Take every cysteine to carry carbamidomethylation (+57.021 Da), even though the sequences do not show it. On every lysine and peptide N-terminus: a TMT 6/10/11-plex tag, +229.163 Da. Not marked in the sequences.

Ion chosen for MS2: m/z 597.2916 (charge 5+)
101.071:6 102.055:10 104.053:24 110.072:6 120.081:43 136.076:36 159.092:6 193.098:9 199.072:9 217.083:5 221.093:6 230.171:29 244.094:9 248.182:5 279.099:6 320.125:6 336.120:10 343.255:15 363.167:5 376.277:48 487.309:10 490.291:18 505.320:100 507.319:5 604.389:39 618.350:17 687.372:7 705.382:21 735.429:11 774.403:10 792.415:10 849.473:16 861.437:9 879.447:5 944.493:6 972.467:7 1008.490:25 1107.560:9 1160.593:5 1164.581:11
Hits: {"IM(ox)QSSSEVGYDAMAGDFVNMVEK": "99%"}
Mods: oxidation on M2; Formula: C122[13C]8H206N28[15N]2O43S3; Monoisotopic mass: 2981.4226 Da; Error: -0.3 ppm; Cleavages seen: 14 of 22; Protein: 60 kDa heat shock protein, mitochondrial (HSPD1, P10809); Residues: 494-516; Species: Homo sapiens; Residues the ladder does not order: Y10-V18
Explained peaks:
505.320: y2
376.277: y1
120.081: F immonium
604.389: y3
136.076: Y immonium
230.171: whole tag
1008.490: b7
104.053: M immonium
705.382: b4
490.291: b2
618.350: b3
849.473: y5
343.255: b1
735.429: y4
1164.581: b9
792.415: b5
336.120: internal GYD
774.403: b5-H2O
102.055: E immonium
487.309: y2-H2O
193.098: internal GY-CO
244.094: internal AGD
1107.560: b8
199.072: internal SE-H2O
861.437: b6-H2O
687.372: b4-H2O
279.099: internal YD
221.093: internal GY
320.125: internal GDF
101.071: Q immonium
944.493: b7-CH4SO
217.083: internal SE
879.447: b6

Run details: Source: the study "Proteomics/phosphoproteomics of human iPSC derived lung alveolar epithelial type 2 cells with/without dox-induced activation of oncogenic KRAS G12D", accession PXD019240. The sample is from Homo sapiens. The protein sample was treated with trypsin for digestion. Instrument | Q Exactive HF-X. Multiply charged fragments may be listed at their singly charged m/z, since the data were charge-deconvoluted.